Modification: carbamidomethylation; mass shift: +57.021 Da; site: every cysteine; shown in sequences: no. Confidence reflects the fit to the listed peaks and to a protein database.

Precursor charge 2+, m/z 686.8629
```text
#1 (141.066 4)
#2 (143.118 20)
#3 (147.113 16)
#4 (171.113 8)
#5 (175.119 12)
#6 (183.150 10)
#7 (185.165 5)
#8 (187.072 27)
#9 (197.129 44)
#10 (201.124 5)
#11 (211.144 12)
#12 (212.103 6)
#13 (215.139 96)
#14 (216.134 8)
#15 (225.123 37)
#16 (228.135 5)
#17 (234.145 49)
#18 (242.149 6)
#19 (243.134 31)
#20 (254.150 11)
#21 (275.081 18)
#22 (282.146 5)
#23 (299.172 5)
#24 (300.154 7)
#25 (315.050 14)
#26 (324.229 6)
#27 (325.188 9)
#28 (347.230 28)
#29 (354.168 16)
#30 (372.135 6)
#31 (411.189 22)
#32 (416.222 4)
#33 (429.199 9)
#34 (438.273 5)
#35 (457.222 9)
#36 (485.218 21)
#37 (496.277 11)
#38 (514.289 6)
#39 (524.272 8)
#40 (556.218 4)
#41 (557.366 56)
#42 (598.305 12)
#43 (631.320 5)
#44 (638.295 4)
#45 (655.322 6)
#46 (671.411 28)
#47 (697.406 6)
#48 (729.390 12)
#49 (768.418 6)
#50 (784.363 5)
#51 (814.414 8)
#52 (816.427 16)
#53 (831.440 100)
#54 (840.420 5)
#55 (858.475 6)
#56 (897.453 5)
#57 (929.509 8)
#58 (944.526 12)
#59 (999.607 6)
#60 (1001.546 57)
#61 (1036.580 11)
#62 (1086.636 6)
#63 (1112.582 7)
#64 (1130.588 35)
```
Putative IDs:
* ELEGICNPIISK (near certain, 99%)
PTMs: only the fixed ones
Elemental formula: C59H101N15O20S
Theoretical neutral mass: 1371.7068 Da
Matched intensity: 76%
Backbone bonds with an ion: 9 of 11
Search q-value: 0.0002
Peak labels:
int. GI-CO 143.12
y1 147.11
int. GI 171.11
int. PI-CO 183.15
int. EG 187.07
int. IS 201.12
int. PI 211.14
int. NP 212.10
a2 215.14
y2-H2O 216.13
b2-H2O 225.12
y2 234.15
b2 243.13
int. CN 275.08
int. LEG-H2O 282.15
int. LEG 300.15
int. PII 324.23
int. NPI 325.19
y3 347.23
b3-H2O 354.17
int. CNP 372.14
b4-H2O 411.19
y7 2+ 416.22
b4 429.20
int. NPII 438.27
int. ICNP 485.22
b5-H2O 524.27
y5 557.37
y6 671.41
y7-NH3 814.41
y7 831.44
y8 944.53
y9 1001.55
y10-H2O 1112.58
y10 1130.59

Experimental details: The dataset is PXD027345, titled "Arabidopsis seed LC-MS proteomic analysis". This sample is of Arabidopsis thaliana origin. Experimental condition: strain: Columbia-0; material: germinating seeds; genotype: wild type; extract: total protein, chloroform/methanol precipitation, tryptic digest. The digesting enzyme was trypsin. Instrument used: Q Exactive HF. Fragmentation used: HCD.